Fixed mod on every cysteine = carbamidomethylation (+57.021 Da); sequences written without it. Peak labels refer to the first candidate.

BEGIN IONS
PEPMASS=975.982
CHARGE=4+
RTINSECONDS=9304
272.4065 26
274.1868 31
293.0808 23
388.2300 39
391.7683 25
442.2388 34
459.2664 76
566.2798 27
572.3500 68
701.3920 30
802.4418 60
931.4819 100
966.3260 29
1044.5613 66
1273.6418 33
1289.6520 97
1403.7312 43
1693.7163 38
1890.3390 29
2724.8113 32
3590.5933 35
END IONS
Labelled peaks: 274.1868 is y2 | 388.2300 is y3 | 442.2388 is y4-NH3 | 459.2664 is y4 | 572.3500 is y5 | 701.3920 is y6 | 802.4418 is y7 | 931.4819 is y8 | 1044.5613 is y9 | 1289.6520 is y11
Peptide: GALENTLADTEGRYSAMLAGFQTTINMLETELANVR (0.90)
Formula: C166H270N46O58S2; Calculated mass: 3899.9034 Da; Cleavages seen: 9 of 35; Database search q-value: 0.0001; Measured neutral mass: 3899.899 Da

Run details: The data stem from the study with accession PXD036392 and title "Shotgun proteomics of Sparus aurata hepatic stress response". The sample under study is from Sparus aurata. The sample: material: liver; trial: overcrowding; time: 54 days. Enzyme used for proteolysis: trypsin. Instrument for these spectra: Q Exactive.